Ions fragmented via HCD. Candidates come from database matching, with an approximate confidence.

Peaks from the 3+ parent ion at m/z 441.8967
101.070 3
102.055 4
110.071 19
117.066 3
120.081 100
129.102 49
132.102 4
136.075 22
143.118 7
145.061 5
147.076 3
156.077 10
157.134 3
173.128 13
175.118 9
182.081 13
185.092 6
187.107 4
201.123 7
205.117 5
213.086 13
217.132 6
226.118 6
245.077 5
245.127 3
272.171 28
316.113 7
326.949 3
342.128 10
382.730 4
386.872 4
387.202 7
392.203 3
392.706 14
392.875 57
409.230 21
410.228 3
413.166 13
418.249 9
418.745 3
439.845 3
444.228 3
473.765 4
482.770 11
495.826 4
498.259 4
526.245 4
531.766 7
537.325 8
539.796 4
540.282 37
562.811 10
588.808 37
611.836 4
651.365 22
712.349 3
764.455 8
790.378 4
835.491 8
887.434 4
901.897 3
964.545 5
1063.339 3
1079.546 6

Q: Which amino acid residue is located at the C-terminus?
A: The residue is arginine (R).

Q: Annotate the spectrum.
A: {"175.118": "y1 +R", "272.171": "y2 +P", "409.230": "y3 +H", "205.117": "y3²⁺", "537.325": "y4 +K", "651.365": "y5 +N", "764.455": "y6 +I", "382.730": "y6²⁺", "835.491": "y7 +A", "418.249": "y7²⁺", "964.545": "y8 +E", "482.770": "y8²⁺", "1079.546": "y9 +D", "540.282": "y9²⁺", "588.808": "y10²⁺ +P", "392.875": "y10³⁺", "245.127": "b2 +FP", "392.203": "y3-NH3", "473.765": "y8-H2O²⁺", "531.766": "y9-NH3²⁺", "217.132": "a2", "185.092": "internal-PD-CO", "213.086": "internal-PD", "245.077": "internal-DE", "316.113": "internal-DEA", "342.128": "internal-PDE", "413.166": "internal-PDEA", "102.055": "imm E", "110.071": "imm H", "120.081": "imm F"}

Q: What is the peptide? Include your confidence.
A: FPDEAINKHPR
Estimated confidence: 99%